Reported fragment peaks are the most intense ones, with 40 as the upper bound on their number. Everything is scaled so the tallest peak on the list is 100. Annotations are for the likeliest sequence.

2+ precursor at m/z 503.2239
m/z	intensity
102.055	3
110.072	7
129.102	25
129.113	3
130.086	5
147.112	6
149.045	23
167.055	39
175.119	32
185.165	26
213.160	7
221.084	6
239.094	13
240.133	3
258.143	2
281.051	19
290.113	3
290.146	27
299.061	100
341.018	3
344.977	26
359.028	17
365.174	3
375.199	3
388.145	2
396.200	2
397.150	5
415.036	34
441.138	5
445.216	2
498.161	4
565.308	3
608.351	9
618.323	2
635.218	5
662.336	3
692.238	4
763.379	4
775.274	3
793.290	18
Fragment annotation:
175.12,y1
290.15,y2
441.14,y3
498.16,y4
635.22,y5
692.24,y6
793.29,y7
397.15,y7^2
213.16,b2
565.31,b6
775.27,y7-H2O
388.15,y7-H2O^2
185.17,a2
240.13,int(VTG-H2O)
258.14,int(VTG)
110.07,H immonium
129.11,R immonium
Candidates:
1. LVTGHGC(+47.98)DR	90%
Formula: C38H64N14O16S
Calculated mass: 1004.4345 Da
Error: -1.3 ppm
Explained intensity: 31%
Bond coverage: 7 of 8
Order not fixed by the main ion series: L1-V2

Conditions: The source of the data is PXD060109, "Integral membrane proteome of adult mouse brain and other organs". Sampled organism(s): Mus musculus. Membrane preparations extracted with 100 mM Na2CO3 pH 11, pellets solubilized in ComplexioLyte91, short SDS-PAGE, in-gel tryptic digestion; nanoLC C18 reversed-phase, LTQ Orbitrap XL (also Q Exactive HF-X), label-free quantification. Sample conditions: genotype: wild type; material: skeletal muscle; extract: integral membrane fraction (carbonate-extracted); time: adult. Proteins were cut into peptides with trypsin.